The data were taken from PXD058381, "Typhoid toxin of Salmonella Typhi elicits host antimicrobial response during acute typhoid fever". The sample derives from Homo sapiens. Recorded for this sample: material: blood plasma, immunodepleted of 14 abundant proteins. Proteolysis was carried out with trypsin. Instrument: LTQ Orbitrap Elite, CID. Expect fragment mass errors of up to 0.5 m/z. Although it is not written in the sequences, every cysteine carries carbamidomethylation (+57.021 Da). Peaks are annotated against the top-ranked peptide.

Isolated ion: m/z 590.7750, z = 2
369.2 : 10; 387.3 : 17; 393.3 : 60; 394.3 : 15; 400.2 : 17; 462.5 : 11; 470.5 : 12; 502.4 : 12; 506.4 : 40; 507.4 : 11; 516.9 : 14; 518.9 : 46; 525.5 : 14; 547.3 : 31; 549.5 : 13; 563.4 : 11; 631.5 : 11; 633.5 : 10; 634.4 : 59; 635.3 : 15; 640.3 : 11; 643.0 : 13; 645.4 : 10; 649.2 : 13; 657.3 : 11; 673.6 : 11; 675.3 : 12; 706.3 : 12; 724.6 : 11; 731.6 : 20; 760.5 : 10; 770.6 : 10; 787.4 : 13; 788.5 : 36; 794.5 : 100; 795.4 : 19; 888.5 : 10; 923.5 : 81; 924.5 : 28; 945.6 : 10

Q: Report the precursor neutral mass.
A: 1179.535 Da; that is (m/z − 1.00728) times 2.

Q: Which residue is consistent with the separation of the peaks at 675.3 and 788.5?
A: Subtraction gives 113.2, which matches the residue mass of leucine or isoleucine (L/I) (113.1).

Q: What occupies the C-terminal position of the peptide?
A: R (arginine).

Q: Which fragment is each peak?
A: 393.3 is y3; 394.3 is y3 M+1; 400.2 is b3-H2O; 462.5 is y7^2+; 506.4 is y4; 507.4 is y4 M+1; 547.3 is b4; 634.4 is y5; 635.3 is y5 M+1; 657.3 is b5-H2O; 675.3 is b5; 788.5 is b6; 923.5 is y7; 924.5 is y7 M+1

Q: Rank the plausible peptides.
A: QECEQIAFR
ID confidence: 95%

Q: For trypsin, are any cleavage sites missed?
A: No, none.

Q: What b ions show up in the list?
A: b4, b5 and b6.

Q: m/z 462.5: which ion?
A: For m/z 462.5, the assignment is y7^2+: the last 7 residues (CEQIAFR), charge 2+.